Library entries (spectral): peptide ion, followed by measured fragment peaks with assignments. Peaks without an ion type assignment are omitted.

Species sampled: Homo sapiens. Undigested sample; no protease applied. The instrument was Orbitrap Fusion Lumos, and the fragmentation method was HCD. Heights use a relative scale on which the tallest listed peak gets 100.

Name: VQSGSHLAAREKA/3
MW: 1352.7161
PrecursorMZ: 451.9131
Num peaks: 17
110.071 8 immonium H
211.108 13 b(2)-NH3
228.134 20 b(2)
369.152 13 internal SGSH
448.259 23 y(8) 2+
491.774 8 y(9) 2+
554.798 7 y(11)-H2O 2+
556.322 10 y(5)-H2O
563.802 100 y(11) 2+
574.335 14 y(5)
618.826 32 y(12)-H2O 2+
619.319 81 y(12)-NH3 2+
627.831 19 y(12) 2+
645.368 65 y(6)
758.453 46 y(7)
895.513 8 y(8)
1039.558 4 y(10)
Estimated confidence: 0.99

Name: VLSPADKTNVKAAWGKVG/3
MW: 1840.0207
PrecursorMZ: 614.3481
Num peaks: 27
175.108 15 y(2)
185.165 97 a(2)
186.124 15 internal GK
213.160 69 b(2)
284.124 9 internal PAD
300.192 21 b(3)
360.224 14 y(4)
371.156 9 internal SPAD
514.619 40 y(15) 3+
543.630 46 y(16) 3+
546.303 11 y(5)
617.341 10 y(6)
629.869 10 y(12) 2+
687.384 8 y(13) 2+
687.883 8 y(13) 2+ 13C
688.379 24 y(7)
722.899 9 y(14) 2+
723.399 11 y(14) 2+ 13C
771.426 72 y(15) 2+
805.937 9 y(16)-H2O 2+
814.942 100 y(16) 2+
816.473 14 y(8)
833.967 11 b(16) 2+
834.470 14 b(16) 2+ 13C
871.484 12 y(17) 2+
871.985 15 y(17) 2+ 13C
1130.634 11 y(11)
Estimated confidence: 0.99